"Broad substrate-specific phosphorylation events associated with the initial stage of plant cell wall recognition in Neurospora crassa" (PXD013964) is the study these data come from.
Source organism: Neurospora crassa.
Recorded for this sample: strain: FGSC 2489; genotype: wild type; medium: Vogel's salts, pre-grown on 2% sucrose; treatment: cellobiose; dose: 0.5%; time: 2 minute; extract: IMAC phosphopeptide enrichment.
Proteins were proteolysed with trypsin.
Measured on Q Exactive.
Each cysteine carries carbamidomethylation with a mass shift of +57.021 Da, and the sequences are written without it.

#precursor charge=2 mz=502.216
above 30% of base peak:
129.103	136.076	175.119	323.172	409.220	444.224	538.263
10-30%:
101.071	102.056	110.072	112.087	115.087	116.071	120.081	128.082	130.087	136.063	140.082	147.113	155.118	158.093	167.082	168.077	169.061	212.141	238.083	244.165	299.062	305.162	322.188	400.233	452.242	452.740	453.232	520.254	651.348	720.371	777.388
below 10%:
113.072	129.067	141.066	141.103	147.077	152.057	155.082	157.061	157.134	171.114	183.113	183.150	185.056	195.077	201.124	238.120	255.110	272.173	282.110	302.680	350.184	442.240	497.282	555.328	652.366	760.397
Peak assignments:
175.119,y1
322.188,y2
409.220,y3
538.263,y4
651.348,y5
305.162,y2-NH3
520.254,y4-H2O
720.371,y6-H3PO4
777.388,y7-H3PO4
168.077,b2-H2O
169.061,b2-NH3
255.110,b3-H3PO4
101.071,a1
158.093,a2
453.232,prec-H3PO4(2+)
102.056,imm E
112.087,imm R-NH3
120.081,imm F
Proposed peptide: QGS(+79.97)LESFR - firm
Calculated monoisotopic mass: 1002.4172 Da; Share of listed intensity explained: 41%; Organism: Neurospora crassa; Precursor neutral mass: 1002.417 Da